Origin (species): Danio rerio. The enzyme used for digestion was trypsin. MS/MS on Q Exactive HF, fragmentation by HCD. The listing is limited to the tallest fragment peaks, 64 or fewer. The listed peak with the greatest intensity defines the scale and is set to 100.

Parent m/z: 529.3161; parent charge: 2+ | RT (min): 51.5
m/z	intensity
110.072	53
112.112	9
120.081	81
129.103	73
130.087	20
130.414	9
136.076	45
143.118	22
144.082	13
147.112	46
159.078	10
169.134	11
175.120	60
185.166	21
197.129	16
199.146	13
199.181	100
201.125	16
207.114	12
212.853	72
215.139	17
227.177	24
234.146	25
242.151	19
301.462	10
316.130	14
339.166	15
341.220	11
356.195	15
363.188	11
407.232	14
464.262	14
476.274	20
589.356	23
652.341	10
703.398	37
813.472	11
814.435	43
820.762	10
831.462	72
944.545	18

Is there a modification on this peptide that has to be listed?
No, there is none to report.

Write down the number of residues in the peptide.
A total of 9 residues.

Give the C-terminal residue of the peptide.
K, lysine.

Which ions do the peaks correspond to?
y1 (147.112), y2 (234.146), y3 (363.188), y4 (476.274), y5 (589.356), y6 (703.398), y7 (831.462), y8 (944.545), b2 (227.177), y1-H2O (129.103), y1-NH3 (130.087), y7-NH3 (814.435), y7-H2O++ (407.232), y8-NH3++ (464.262), a2 (199.181), int. LQ (242.151), int. NLL (341.220), int. LQN (356.195)

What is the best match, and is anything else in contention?
LLQNLLESK
Confidence in the match: 99%

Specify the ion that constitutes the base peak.
m/z 199.181: a2, the first 2 residues (LL), charge 1+, minus CO.